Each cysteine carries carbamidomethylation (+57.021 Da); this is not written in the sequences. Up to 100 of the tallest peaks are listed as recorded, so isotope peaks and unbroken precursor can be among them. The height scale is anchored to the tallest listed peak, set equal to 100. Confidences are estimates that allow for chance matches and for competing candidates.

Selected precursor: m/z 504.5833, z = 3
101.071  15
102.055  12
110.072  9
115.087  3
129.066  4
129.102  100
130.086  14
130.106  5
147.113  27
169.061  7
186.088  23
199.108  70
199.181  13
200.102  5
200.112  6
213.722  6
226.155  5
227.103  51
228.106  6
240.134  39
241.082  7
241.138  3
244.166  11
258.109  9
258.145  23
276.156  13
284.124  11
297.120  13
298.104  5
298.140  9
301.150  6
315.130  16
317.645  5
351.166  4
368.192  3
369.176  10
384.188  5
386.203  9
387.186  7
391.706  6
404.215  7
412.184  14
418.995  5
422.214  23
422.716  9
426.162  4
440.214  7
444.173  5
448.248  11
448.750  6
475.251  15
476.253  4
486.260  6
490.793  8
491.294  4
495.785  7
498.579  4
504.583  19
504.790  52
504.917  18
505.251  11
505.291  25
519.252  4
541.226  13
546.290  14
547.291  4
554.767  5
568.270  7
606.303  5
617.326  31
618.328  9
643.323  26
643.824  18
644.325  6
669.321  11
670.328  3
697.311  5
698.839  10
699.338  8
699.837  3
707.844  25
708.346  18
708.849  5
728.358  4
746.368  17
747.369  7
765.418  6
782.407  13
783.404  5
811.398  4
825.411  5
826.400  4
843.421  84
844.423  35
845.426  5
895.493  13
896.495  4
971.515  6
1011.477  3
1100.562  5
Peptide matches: {"PEGQEKPEAAAQEK": 0.99}
Precursor neutral mass: 1510.728 Da
Residues the ladder does not order: none
Ions assigned:
y1-H2O: 129.102
y8: 843.421
a2: 199.108
b2: 227.103
y8 13C: 844.423
y6: 617.326
y1: 147.113
y12++: 643.323
y13++: 707.844
y8++: 422.214
y2-H2O: 258.145
int. GQ: 186.088
prec+++: 504.583
y13++ 13C: 708.346
prec+++ 13C: 504.917
y12++ 13C: 643.824
y7: 746.368
int. EGQ: 315.130
imm. Q: 101.071
y4: 475.251
y1-NH3: 130.086
b4: 412.184
y5: 546.290
int. EGQ-H2O: 297.120
y2: 276.156
b5: 541.226
imm. E: 102.055
b6: 669.321
b3: 284.124
prec+++ 13C2: 505.251
y13-H2O++: 698.839
int. PEAA: 369.176
y8++ 13C: 422.716
y6 13C: 618.328
int. QE: 258.109
int. PEA: 298.140
y3-H2O: 386.203
y13-H2O++ 13C: 699.338
y3-NH3: 387.186
int. PEAAAQ: 568.270
y7 13C: 747.369
y3: 404.215
int. PEAAA: 440.214
y9++: 486.260
y9: 971.515
a2 13C: 200.112
b2 13C: 228.106
y12++ 13C2: 644.325
y8 13C2: 845.426
int. KP: 226.155
int. EGQE: 444.173
y8-H2O: 825.411
b11++: 554.767
y10: 1100.562
y11-NH3++: 606.303
int. AQ: 200.102
y13++ 13C2: 708.849
a4: 384.188
y1-H2O 13C: 130.106
y7-H2O: 728.358
b10++: 519.252
y8-NH3: 826.400
y5 13C: 547.291
y4 13C: 476.253
prec-H2O+++: 498.579
y13-H2O++ 13C2: 699.837
b6 13C: 670.328

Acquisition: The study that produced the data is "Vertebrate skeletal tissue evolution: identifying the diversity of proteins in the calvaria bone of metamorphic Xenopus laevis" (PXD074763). Sample: Xenopus laevis. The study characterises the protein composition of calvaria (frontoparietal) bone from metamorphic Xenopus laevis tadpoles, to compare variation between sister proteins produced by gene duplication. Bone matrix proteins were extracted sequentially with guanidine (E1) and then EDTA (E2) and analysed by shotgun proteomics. Sample details: material: calvaria bone (frontoparietal); time: stage NF60 (metamorphic tadpole). enzyme=trypsin. Mass spectrometer: Q Exactive HF-X. Fragmentation method: HCD.